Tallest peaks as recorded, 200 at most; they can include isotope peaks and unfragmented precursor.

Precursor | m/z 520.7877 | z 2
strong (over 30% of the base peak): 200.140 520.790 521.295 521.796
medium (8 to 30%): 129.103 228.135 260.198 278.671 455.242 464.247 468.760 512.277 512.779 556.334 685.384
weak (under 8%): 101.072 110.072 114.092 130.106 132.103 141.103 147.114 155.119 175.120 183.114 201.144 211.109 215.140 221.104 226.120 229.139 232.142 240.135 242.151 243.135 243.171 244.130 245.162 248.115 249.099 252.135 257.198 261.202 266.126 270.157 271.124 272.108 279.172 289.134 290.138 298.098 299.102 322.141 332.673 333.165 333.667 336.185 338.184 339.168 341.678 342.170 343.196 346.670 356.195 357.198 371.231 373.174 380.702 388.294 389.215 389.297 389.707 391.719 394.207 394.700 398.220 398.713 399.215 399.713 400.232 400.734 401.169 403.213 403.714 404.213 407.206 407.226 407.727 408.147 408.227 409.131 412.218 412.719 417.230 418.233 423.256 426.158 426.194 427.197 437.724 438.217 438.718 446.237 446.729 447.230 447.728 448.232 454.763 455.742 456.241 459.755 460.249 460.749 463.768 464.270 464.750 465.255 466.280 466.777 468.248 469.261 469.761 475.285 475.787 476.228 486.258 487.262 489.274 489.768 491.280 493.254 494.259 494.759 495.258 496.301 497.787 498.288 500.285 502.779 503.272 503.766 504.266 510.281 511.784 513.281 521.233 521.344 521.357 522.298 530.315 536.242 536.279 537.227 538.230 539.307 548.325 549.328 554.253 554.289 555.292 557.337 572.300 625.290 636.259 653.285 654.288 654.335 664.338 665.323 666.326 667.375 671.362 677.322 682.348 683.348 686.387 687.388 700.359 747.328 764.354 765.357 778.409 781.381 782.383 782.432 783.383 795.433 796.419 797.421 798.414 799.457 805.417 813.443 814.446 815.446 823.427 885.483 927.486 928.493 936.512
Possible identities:
1. NIQHC[+57.0215]KKL [very strong, 99%]
Chemical formula: C44H77N15O12S; Monoisotopic mass: 1039.5597 Da; Precursor mass error: +1.1 ppm; Share of listed intensity explained: 46%; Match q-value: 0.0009; Protein: Alpha-1-antitrypsin (SERPINA1, P01009); Protein's organism: Homo sapiens; Measured neutral mass: 1039.561 Da; Order not shown by the fragments: none
Identified fragments:
mz,ion
101.072,immonium Q
110.072,immonium H
114.092,y1-H2O
132.103,y1
200.140,a2
201.144,a2 iso1
211.109,b2-NH3
228.135,b2
229.139,b2 iso1
242.151,int(IQ)
243.171,y2-NH3
257.198,int(KK)
260.198,y2
261.202,y2 iso1
266.126,int(QH)
289.134,int(C[+57.0215]K)
290.138,int(C[+57.0215]K) iso1
298.098,int(HC[+57.0215])
299.102,int(HC[+57.0215]) iso1
338.184,b3-H2O
339.168,b3-NH3
343.196,y5 2+
356.195,b3
357.198,b3 iso1
388.294,y3
389.297,y3 iso1
398.713,y6-NH3 2+
399.215,y6-NH3 2+ iso1
399.713,y6-NH3 2+ iso2
407.226,y6 2+
407.727,y6 2+ iso1
408.227,y6 2+ iso2
417.230,int(C[+57.0215]KK)
418.233,int(C[+57.0215]KK) iso1
426.158,int(QHC[+57.0215])
426.194,int(HC[+57.0215]K)
427.197,int(HC[+57.0215]K) iso1
446.237,b7-H2O 2+
446.729,b7-NH3 2+
447.230,b7-NH3 2+ iso1
447.728,b7-NH3 2+ iso2
448.232,b7-NH3 2+ iso3
455.242,b7 2+
455.742,b7 2+ iso1
456.241,b7 2+ iso2
463.768,y7 2+
464.270,y7 2+ iso1
476.228,b4-NH3
493.254,b4
494.259,b4 iso1
495.258,b4 iso2
511.784,precursor-H2O 2+
512.277,precursor-NH3 2+
512.779,precursor-NH3 2+ iso1
513.281,precursor-NH3 2+ iso2
520.790,precursor 2+
530.315,y4-H2O
548.325,y4
549.328,y4 iso1
554.253,int(QHC[+57.0215]K)
554.289,int(HC[+57.0215]KK)
555.292,int(HC[+57.0215]KK) iso1
625.290,a5
636.259,b5-NH3
653.285,b5
654.288,b5 iso1
685.384,y5
686.387,y5 iso1
687.388,y5 iso2
764.354,b6-NH3
765.357,b6-NH3 iso1
781.381,b6
782.383,b6 iso1
783.383,b6 iso2
796.419,y6-NH3
797.421,y6-NH3 iso1
813.443,y6
814.446,y6 iso1
815.446,y6 iso2

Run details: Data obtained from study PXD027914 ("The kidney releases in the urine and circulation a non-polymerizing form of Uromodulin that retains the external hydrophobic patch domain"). Organism(s): Homo sapiens. Conditions of this sample: method: Orbitrap Fusion Lumos, chymotrypsin digest, EThcD. Digestion: chymotrypsin. The fragments were produced by HCD.